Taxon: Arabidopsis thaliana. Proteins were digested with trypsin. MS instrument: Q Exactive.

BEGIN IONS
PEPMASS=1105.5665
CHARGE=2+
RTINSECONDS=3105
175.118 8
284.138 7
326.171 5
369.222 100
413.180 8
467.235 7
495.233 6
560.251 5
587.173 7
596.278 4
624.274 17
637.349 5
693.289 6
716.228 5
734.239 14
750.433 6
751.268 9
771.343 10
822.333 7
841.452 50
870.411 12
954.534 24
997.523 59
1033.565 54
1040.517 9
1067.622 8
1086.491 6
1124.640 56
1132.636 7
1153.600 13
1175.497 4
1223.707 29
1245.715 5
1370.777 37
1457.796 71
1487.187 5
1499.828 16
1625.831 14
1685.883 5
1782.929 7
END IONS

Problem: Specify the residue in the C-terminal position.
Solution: Arginine, written R.

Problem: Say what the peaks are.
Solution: 175.12 is y1 | 369.22 is y3 | 841.45 is y7 | 954.53 is y8 | 1067.62 is y9 | 1124.64 is y10 | 1223.71 is y11 | 1370.78 is y12 | 1499.83 is y13 | 1685.88 is y14 | 997.52 is y18++ | 1086.49 is b10 | 693.29 is b7-H2O | 822.33 is b8-H2O | 284.14 is PW internal | 413.18 is PWE internal | 495.23 is PGGPW internal | 560.25 is PWEF internal | 624.27 is PGGPWE internal

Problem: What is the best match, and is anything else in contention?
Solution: ESPGGPWEFVGLLPLFDPPR
How sure: 99%

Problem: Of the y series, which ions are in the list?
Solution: y1, y3, y7, y8, y9, y10, y11, y12, y13, y14 and y18.

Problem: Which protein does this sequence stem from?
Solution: ATPase 1, plasma membrane-type (AHA1, P20649), residues 471 to 490 (other genes whose proteins hold it: 1).

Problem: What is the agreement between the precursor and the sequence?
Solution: Error in ppm: -1.1 (calculated m/z 1105.5677).